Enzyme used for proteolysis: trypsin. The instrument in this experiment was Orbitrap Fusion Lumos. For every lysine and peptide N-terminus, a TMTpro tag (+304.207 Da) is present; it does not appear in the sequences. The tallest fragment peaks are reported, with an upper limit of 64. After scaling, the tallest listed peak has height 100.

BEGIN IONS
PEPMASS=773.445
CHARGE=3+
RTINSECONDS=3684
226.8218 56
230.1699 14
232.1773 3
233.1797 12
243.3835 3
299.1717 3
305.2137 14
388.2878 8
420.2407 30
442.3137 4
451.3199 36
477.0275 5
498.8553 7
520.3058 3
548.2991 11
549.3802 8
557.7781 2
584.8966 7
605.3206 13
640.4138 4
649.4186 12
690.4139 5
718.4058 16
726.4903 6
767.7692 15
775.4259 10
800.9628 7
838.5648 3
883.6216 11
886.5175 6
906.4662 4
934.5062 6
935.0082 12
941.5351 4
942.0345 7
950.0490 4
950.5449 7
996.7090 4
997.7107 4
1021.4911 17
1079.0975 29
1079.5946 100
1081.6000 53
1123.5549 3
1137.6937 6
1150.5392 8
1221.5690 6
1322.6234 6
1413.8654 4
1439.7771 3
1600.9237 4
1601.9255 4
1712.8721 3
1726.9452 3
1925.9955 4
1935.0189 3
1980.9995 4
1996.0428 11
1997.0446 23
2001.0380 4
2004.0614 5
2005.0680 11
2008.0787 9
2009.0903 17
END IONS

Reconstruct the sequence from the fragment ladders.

The precursor appears at m/z 773.445 with charge 3+; its neutral mass is 2317.313 Da.

y series | from C-terminus | start H2O + H+ (19.018):
y1 451.3199: +432.3021 = K(+304.21)
y2 883.6216: +432.3017 = K(+304.21)
y3 996.7090: +113.0874 = L/I
y? 1600.9237: +604.2147 = an open gap
The gap from the last y ion to the whole peptide (MH+) is 717.40, which corresponds to an open gap

Series: b; read from: N-terminus; start: a proton (1.007):
b1 420.2407: +419.2334 = D with the terminal +304.21
b2 548.2991: +128.0584 = Q
b3 605.3206: +57.0215 = G
b4 718.4058: +113.0852 = L/I
b5 775.4259: +57.0201 = G
b6 906.4662: +131.0403 = M
b7 1021.4911: +115.0249 = D
b8 1150.5392: +129.0481 = E
b9 1221.5690: +71.0298 = A
b10 1322.6234: +101.0544 = T
The gap from the last b ion to the whole peptide (MH+, less water) is 977.69, which corresponds to an open gap

Answer: the peptide is DQGLGMDEATLKK, with calculated mass 2317.313 Da. The mass differences alone cannot distinguish L from I.

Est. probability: 0.99
Labelled peaks: 451.3199 y1 | 883.6216 y2 | 442.3137 y2++ | 996.7090 y3 | 498.8553 y3++ | 549.3802 y4++ | 584.8966 y5++ | 649.4186 y6++ | 1600.9237 y9 | 800.9628 y9++ | 950.0490 y12++ | 420.2407 b1 | 548.2991 b2 | 605.3206 b3 | 718.4058 b4 | 775.4259 b5 | 906.4662 b6 | 1021.4911 b7 | 1150.5392 b8 | 1221.5690 b9 | 1322.6234 b10 | 934.5062 b12++ | 640.4138 y6-H2O++ | 941.5351 y12-NH3++ | 520.3058 a2 | 690.4139 a4 | 767.7692 precursor-NH3+++ | 299.1717 internal QGL | 305.2137 intact tag | 935.0082 b12++ iso1 | 942.0345 y12-NH3++ iso1 | 950.5449 y12++ iso1 | 997.7107 y3 iso1 | 1601.9255 y9 iso1